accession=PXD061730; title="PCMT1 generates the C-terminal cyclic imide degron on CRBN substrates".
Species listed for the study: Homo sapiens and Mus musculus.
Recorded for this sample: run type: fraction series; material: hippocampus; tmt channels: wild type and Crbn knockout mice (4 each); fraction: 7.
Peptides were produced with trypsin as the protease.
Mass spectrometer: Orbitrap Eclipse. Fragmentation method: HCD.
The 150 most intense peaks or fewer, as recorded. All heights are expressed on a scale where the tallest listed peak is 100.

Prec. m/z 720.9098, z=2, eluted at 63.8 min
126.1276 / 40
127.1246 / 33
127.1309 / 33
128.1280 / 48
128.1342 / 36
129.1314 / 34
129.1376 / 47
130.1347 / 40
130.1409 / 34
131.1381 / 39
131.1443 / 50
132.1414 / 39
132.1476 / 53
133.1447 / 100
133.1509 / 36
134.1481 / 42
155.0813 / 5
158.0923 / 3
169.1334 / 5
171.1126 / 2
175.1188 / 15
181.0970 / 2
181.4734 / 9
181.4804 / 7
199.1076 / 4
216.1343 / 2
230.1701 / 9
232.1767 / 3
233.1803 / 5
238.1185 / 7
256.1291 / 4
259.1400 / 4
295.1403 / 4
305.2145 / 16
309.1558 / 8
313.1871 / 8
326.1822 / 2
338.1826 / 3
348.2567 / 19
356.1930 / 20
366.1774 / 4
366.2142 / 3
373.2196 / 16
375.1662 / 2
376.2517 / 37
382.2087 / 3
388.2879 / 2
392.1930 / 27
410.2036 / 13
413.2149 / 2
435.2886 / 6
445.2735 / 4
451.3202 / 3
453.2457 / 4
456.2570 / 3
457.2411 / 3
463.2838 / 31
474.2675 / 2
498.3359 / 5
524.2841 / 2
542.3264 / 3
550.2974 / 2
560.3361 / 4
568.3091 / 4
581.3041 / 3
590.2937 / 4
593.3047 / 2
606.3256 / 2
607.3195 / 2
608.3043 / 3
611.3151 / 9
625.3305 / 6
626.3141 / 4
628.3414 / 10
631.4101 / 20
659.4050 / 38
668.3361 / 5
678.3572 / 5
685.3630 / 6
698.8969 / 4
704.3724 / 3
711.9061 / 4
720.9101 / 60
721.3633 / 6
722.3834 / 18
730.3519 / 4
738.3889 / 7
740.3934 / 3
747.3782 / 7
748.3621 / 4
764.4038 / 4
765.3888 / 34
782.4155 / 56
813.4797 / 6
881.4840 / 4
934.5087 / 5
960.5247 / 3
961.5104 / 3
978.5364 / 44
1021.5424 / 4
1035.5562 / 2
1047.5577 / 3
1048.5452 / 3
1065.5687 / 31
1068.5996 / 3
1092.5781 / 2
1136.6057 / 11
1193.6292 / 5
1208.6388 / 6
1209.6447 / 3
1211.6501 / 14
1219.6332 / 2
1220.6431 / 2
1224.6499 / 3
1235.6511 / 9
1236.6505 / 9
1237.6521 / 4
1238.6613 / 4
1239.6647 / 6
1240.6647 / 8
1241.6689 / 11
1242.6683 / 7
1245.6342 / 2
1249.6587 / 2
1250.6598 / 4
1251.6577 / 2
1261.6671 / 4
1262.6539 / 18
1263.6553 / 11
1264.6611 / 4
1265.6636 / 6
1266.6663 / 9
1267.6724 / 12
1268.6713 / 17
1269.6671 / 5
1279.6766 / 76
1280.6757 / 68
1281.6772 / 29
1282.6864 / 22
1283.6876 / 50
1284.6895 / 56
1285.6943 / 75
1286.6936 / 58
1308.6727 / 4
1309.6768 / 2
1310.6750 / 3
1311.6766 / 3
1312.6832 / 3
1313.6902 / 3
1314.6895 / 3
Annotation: y1 (175.1188) | y3 (373.2196) | y4 (474.2675) | y6 (628.3414) | y7 (685.3630) | y8 (782.4155) | y9 (881.4840) | y10 (978.5364) | y11 (1065.5687) | b1 (376.2517) | b2 (463.2838) | b3 (560.3361) | b4 (659.4050) | b6 (813.4797) | b9 (1068.5996) | y1-17 (158.0923) | y2-17 (259.1400) | y3-17 (356.1930) | y4-18 (456.2570) | y4-17 (457.2411) | y6-17 (611.3151) | y7-17 (668.3361) | y8-18 (764.4038) | y8-17 (765.3888) | y10-18 (960.5247) | y10-17 (961.5104) | y11-18 (1047.5577) | y11-17 (1048.5452) | y11-18^2 (524.2841) | b2-18 (445.2735) | b3-18 (542.3264) | a1 (348.2567) | a2 (435.2886) | a4 (631.4101) | p-18^2 (711.9061) | p^2 (720.9101) | internal PGT-18 (238.1185) | internal PGT (256.1291) | internal PGPG (309.1558) | internal PGPGT (410.2036) | whole tag (305.2145) | reporter (126.1276) | reporter (127.1246) | reporter (127.1309) | reporter (128.1280) | reporter (128.1342) | reporter (129.1314) | reporter (129.1376) | reporter (130.1347) | reporter (130.1409) | reporter (131.1381) | reporter (131.1443) | reporter (132.1414) | reporter (132.1476) | reporter (133.1447) | reporter (133.1509) | reporter (134.1481)
Putative IDs:
1. [+304.2071]-ASPVPGPGTPTR - near certain
Elemental formula: C57[13C]7H106N16[15N]2O19 | Explained intensity: 59% | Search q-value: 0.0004 | Source protein: TBC1 domain family member 10B (Tbc1d10b, Q8BHL3) | Residues: 128-139